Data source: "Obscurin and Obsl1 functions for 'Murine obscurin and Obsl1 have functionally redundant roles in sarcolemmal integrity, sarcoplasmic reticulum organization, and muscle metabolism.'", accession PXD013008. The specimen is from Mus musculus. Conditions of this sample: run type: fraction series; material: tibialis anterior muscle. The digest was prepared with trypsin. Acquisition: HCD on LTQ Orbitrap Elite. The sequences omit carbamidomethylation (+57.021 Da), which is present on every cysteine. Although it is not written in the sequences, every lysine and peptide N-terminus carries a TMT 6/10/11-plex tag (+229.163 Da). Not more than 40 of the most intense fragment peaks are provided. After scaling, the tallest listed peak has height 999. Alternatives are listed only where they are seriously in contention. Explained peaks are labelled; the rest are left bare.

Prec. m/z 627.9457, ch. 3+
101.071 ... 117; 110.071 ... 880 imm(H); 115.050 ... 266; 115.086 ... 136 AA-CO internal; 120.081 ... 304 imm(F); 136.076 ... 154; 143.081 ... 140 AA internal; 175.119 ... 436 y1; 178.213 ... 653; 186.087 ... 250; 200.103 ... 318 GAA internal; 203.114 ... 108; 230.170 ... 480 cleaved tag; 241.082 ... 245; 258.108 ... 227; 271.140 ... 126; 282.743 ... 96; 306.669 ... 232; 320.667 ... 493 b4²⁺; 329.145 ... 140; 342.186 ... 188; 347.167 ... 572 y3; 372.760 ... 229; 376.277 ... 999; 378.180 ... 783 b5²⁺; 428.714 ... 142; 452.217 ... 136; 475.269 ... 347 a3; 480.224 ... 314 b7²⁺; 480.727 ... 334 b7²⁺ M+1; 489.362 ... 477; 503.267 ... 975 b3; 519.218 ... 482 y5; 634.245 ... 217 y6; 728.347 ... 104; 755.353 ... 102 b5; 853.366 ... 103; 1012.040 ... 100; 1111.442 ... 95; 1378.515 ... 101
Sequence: SGEHDFGAAFDGDGDR
Posterior probability: 99%
PTMs: only the fixed ones | Elemental formula: C76[13C]4H113N22[15N]O30 | Calculated mass: 1880.8128 Da | Bonds covered: 8 of 15 | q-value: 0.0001 | Species: Mus musculus | Stretches of unproven order: S1-E3, F6-G7, A8-F10, G12-D13, G14-D15